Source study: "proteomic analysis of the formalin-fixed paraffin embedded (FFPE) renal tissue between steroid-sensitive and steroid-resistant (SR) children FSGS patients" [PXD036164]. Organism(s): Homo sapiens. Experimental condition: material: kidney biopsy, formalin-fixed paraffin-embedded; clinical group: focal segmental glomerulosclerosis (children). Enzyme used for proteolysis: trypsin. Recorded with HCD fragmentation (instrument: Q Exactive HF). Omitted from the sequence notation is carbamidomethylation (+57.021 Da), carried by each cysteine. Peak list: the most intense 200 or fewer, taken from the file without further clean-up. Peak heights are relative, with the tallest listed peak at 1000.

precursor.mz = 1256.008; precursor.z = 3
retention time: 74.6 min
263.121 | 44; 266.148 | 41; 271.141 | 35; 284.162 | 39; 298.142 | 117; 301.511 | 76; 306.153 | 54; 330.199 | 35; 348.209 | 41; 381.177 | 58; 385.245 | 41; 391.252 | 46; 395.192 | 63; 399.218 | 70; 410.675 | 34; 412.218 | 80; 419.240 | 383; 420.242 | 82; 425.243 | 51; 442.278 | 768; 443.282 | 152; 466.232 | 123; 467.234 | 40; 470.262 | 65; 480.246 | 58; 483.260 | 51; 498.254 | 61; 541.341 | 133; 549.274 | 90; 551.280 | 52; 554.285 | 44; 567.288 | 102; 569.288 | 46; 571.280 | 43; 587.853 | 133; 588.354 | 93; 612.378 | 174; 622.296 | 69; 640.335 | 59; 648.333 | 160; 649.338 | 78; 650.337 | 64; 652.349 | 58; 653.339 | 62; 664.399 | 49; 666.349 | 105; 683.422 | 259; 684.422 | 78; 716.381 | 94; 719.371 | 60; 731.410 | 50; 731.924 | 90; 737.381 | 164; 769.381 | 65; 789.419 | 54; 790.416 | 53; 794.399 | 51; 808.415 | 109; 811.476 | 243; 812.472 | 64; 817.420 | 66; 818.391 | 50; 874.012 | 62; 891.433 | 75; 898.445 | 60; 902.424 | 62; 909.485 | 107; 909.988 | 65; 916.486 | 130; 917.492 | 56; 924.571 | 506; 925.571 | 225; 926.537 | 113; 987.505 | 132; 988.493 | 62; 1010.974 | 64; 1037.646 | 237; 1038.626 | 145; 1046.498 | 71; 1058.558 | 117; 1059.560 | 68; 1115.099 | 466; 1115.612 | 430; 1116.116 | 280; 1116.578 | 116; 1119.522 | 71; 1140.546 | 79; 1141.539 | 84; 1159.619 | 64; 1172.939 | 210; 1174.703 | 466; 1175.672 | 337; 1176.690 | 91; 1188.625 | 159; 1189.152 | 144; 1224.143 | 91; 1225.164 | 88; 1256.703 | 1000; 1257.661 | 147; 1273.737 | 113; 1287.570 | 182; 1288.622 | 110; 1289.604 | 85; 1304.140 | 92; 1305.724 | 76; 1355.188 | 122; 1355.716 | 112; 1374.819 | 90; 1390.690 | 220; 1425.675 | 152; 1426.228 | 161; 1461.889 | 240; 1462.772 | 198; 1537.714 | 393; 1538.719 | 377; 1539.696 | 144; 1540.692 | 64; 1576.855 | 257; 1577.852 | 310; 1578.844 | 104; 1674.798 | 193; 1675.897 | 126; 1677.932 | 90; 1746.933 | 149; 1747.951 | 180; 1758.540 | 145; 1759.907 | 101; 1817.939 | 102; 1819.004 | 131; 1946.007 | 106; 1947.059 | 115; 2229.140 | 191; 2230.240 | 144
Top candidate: LHPAPEATVAATCAFPSVQAAVDSTVHILQAAVPVAR
Match confidence: 0.99
Monoisotopic mass: 3764.9672 Da | Share of listed intensity explained: 39% | Bonds covered: 20 of 36 | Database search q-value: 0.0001 | Taxon: Homo sapiens | Observed mass: 3765.002 Da | Stretches of unproven order: L1-P3, P5-A7, C13-A14, P16-A20, A21-V22, D23-S24, T25-V26, P34-R37
Assigned peaks: 266.148: internal PAP, 271.141: internal QAA, 284.162: internal PSV, 298.142: internal APE, 348.209: b3, 395.192: internal PAPE, 412.218: internal PSVQ, 419.240: b4, 420.242: b4 isotope, 425.243: y4-NH3, 442.278: y4, 443.282: y4 isotope, 466.232: internal PAPEA, 467.234: internal PAPEA isotope, 498.254: internal PEATV, 541.341: y5, 587.853: y11^2, 588.354: y11^2 isotope, 612.378: y6, 683.422: y7, 684.422: y7 isotope, 716.381: b7, 769.381: b15^2, 789.419: a8, 790.416: a8 isotope, 811.476: y8, 812.472: y8 isotope, 817.420: b8, 874.012: y17^2, 916.486: b9, 917.492: b9 isotope, 924.571: y9, 925.571: y9 isotope, 1037.646: y10, 1058.558: b11, 1059.560: b11 isotope, 1115.099: y22^2, 1159.619: b12, 1174.703: y11, 1374.819: y13, 1390.690: b14, 1576.855: y15, 1577.852: y15 isotope, 1578.844: y15 2nd isotope, 1817.939: y36-H2O^2